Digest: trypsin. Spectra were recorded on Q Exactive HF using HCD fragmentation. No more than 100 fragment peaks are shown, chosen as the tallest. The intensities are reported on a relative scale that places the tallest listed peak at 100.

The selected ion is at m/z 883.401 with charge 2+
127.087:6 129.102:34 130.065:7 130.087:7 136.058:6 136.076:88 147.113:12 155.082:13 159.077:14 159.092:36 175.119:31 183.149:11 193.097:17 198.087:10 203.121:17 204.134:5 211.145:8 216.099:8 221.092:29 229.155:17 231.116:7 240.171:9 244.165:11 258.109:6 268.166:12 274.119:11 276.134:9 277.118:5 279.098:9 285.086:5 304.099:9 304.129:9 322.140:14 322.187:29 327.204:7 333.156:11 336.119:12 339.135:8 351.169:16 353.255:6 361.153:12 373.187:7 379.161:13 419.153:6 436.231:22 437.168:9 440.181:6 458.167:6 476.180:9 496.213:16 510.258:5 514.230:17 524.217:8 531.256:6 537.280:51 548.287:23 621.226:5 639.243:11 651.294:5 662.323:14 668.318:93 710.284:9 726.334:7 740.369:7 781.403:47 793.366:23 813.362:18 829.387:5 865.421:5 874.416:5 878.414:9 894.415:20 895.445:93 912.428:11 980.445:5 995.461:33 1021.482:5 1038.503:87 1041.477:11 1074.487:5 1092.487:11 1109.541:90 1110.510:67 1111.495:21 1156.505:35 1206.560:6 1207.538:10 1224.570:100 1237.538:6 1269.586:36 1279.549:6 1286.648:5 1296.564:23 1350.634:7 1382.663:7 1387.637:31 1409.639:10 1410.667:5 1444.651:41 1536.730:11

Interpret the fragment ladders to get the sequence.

The 2+ precursor ion, m/z 883.401, has neutral mass 1764.787 Da.

y ions, from the C-terminus, starting at water plus a proton (19.018):
y1 175.119: +156.101 = R
y2 322.187: +147.068 = F
y3 436.231: +114.044 = N
y4 537.280: +101.049 = T
y5 668.318: +131.038 = M
y6 781.403: +113.085 = L/I
y7 895.445: +114.042 = N
y8 1038.503: +143.058 = E(+14.02)
y9 1109.541: +71.038 = A
y10 1224.570: +115.029 = D
y11 1387.637: +163.067 = Y
y12 1444.651: +57.014 = G
Interval from the last y ion to the full peptide (MH+): 321.14 = a gap that this step does not resolve

The b ladder begins at 1.007 (a proton) and is read from the N-terminus:
b2 221.092: +220.085 = a gap that may be G + Y (this step gives no order)
b3 322.140: +101.048 = T
b4 379.161: +57.021 = G

That gives <gap 220.085>TGYDAE[Methyl]NLMTNFR; these steps do not settle the rest. Leu and Ile weigh the same, so both are written L.

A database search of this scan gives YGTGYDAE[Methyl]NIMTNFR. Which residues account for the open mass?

220.085: YG, 220.085 by calculation
Its calculated mass is 1764.778 Da, and the precursor gives 1764.787.

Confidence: high
Peak annotations: [(136.076, "imm. Y"), (159.077, "internal-GT"), (175.119, "y1"), (193.097, "a2"), (198.087, "internal-TN-18"), (216.099, "internal-TN"), (221.092, "b2"), (258.109, "internal-E[Methyl]N"), (279.098, "internal-YD"), (304.129, "b3-18"), (322.140, "b3"), (322.187, "y2"), (336.119, "internal-GYD"), (351.169, "a4"), (361.153, "b4-18"), (379.161, "b4"), (436.231, "y3"), (437.168, "internal-TGYD"), (524.217, "b5-18"), (537.280, "y4"), (639.243, "b6-18"), (651.294, "y5-17"), (668.318, "y5"), (710.284, "b7-18"), (781.403, "y6"), (878.414, "y7-17"), (895.445, "y7"), (1021.482, "y8-17"), (1038.503, "y8"), (1109.541, "y9"), (1206.560, "y10-18"), (1207.538, "y10-17"), (1224.570, "y10"), (1387.637, "y11"), (1444.651, "y12")]